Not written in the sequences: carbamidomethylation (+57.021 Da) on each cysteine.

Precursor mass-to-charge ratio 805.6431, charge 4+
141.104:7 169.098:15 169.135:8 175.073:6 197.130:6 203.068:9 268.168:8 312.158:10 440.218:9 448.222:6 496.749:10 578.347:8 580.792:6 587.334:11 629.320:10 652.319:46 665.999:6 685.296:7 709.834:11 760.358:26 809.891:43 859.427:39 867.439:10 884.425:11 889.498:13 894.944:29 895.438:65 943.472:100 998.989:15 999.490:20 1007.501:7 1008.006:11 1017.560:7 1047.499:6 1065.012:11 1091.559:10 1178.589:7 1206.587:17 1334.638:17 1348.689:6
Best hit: SDDPNRPLPVDQPAVVTDGMENREPFAPR
Assignment confidence: almost certain
Elemental formula: C137H215N41O47S; Share of listed intensity explained: 92%; Protein: Protein PRRC2C-like (LOC113493000, A0A7E5VE28); Taxon: Trichoplusia ni; Measured neutral mass: 3218.543 Da; Residues the ladder does not order: S1-D2, D3-R6, P7-L8, G19-E24, P25-R29
Peak identities:
587.334: y5
652.319: y11^2+
709.834: y12^2+
760.358: y13^2+
809.891: y14^2+
859.427: y15^2+
894.944: y16^2+
943.472: y17^2+
629.320: y17^3+
1007.501: y18^2+
1065.012: y19^2+
203.068: b2
685.296: b6
895.438: b8
448.222: b8^2+
496.749: b9^2+
1091.559: b10
1206.587: b11
1334.638: b12
998.989: y18-NH3^2+
175.073: a2
867.439: a8
1178.589: a11
141.104: PA-CO internal
169.098: PA internal
169.135: PV-CO internal
197.130: PV internal
268.168: PAV internal
312.158: PVD internal
440.218: PVDQ internal
578.347: PNRPL internal
999.490: y18-NH3^2+ 13C
1008.006: y18^2+ 13C

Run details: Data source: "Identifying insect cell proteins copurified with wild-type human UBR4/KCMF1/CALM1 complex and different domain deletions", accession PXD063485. Organism: Trichoplusia ni. Recorded for this sample: strain: High Five cells; material: purified recombinant human UBR4/KCMF1/CALM1 complex with copurified insect proteins; extract: HisTrap affinity and size-exclusion purification. The peptides result from digestion with trypsin. Note that the data were acquired on Orbitrap Exploris 480 with HCD fragmentation.